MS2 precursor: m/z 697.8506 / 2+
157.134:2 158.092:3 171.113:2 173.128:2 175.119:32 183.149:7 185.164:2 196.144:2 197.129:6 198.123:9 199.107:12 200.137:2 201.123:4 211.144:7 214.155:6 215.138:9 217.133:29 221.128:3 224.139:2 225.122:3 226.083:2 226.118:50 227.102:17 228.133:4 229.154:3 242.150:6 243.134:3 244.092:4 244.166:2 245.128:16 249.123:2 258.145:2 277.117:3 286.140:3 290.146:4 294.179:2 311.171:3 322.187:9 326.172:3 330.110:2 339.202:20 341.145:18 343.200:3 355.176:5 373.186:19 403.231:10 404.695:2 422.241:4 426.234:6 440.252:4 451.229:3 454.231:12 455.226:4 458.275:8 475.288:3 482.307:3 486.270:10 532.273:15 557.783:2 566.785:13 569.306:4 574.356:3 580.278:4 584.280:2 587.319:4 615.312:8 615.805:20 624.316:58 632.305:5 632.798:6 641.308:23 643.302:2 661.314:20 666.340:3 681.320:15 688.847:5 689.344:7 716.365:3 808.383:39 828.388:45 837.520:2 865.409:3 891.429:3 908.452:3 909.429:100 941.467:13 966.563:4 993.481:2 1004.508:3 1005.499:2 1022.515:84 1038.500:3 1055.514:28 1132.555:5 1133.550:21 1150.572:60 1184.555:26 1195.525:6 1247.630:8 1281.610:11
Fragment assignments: [(175.119, "y1 +R"), (290.146, "y2 +D"), (403.231, "y3 +I"), (532.273, "y4 +E"), (661.314, "y5 +E"), (808.383, "y6 +F"), (404.695, "y6^2"), (909.429, "y7 +T"), (1022.515, "y8 +L"), (1150.572, "y9 +Q"), (1247.630, "y10 +P"), (624.316, "y10^2"), (245.128, "b2 +FP"), (373.186, "b3 +Q"), (486.270, "b4 +L"), (587.319, "b5 +T"), (158.092, "y1-17"), (643.302, "y5-18"), (1004.508, "y8-18"), (1132.555, "y9-18"), (1133.550, "y9-17"), (566.785, "y9-18^2"), (615.312, "y10-18^2"), (615.805, "y10-17^2"), (355.176, "b3-18"), (569.306, "b5-18"), (217.133, "a2"), (458.275, "a4"), (688.847, "prec-18^2"), (689.344, "prec-17^2"), (197.129, "internal-LT-18"), (198.123, "internal-PQ-28"), (214.155, "internal-QL-28"), (215.138, "internal-LT"), (221.128, "internal-TF-28"), (225.122, "internal-EI-18"), (226.118, "internal-PQ"), (242.150, "internal-QL"), (243.134, "internal-EI"), (249.123, "internal-TF"), (277.117, "internal-FE"), (339.202, "internal-PQL"), (343.200, "internal-QLT"), (440.252, "internal-PQLT"), (716.365, "internal-PQLTFE")]
Top candidate: FPQLTFEEIDR 0.99
Mods: none | Formula: C64H95N15O20 | Calculated monoisotopic mass: 1393.6878 Da | Error: -0.8 ppm | Matched intensity: 67% | From protein: Uncharacterized protein aq_1545 (aq_1545, O67499) | Residues: 131-141 | Species: Aquifex aeolicus | Observed mass: 1393.687 Da | Residues whose order the peaks leave open: none

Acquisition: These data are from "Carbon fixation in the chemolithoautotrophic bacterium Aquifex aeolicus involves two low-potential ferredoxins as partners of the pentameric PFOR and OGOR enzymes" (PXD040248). The material is from Aquifex aeolicus. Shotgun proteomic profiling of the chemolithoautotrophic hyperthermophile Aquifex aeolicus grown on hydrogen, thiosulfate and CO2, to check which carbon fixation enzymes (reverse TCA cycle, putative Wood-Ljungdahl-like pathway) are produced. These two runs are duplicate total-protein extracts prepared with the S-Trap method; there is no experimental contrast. Digested with trypsin. The peptide ions were fragmented by HCD; the mass spectrometer was Q Exactive.